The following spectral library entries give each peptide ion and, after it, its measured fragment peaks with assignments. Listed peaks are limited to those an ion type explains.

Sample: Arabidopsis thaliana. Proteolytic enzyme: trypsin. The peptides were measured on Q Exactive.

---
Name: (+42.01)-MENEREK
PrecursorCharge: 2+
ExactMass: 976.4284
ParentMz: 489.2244
peak_mz: [804.39, 787.37, 786.38, 702.29, 675.35, 658.31, 657.33, 561.30, 543.29, 529.24, 480.71, 480.22, 432.26, 402.70, 393.69, 338.18, 303.10, 258.14, 244.09, 226.08, 174.06, 147.11, 146.06, 130.09, 129.10]
abundance: [100, 39, 27, 4, 58, 21, 4, 22, 4, 5, 4, 4, 17, 14, 26, 10, 4, 4, 3, 9, 41, 19, 94, 17, 22]
ion: ["y6", "y6-NH3", "y6-H2O", "b5", "y5", "y5-NH3", "y5-H2O", "y4", "y4-H2O", "int(ENER)", "precursor-NH3 2+", "precursor-H2O 2+", "y3", "y6 2+", "y6-H2O 2+", "y5 2+", "b2", "y2-H2O", "int(EN)", "int(EN-H2O)", "b1", "y1", "a1", "y1-NH3", "y1-H2O"]
Chance of being right: 99%

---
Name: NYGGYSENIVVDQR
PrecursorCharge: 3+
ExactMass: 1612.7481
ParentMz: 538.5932
peak_mz: [885.33, 843.48, 729.43, 616.34, 521.28, 517.28, 418.21, 392.16, 331.13, 303.18, 286.15, 285.17, 278.11, 250.12, 244.10, 226.08, 217.08, 199.07, 175.12, 136.08]
abundance: [8, 6, 8, 63, 5, 50, 16, 5, 6, 100, 8, 4, 12, 28, 16, 6, 6, 5, 25, 33]
ion: ["b8", "y7", "y6", "y5", "y9-H2O 2+", "y4", "y3", "b4", "int(SEN)", "y2", "y2-NH3", "y2-H2O", "b2", "a2", "int(EN)", "int(EN-H2O)", "int(SE)", "int(SE-H2O)", "y1", "imm. Y"]
Chance of being right: 99%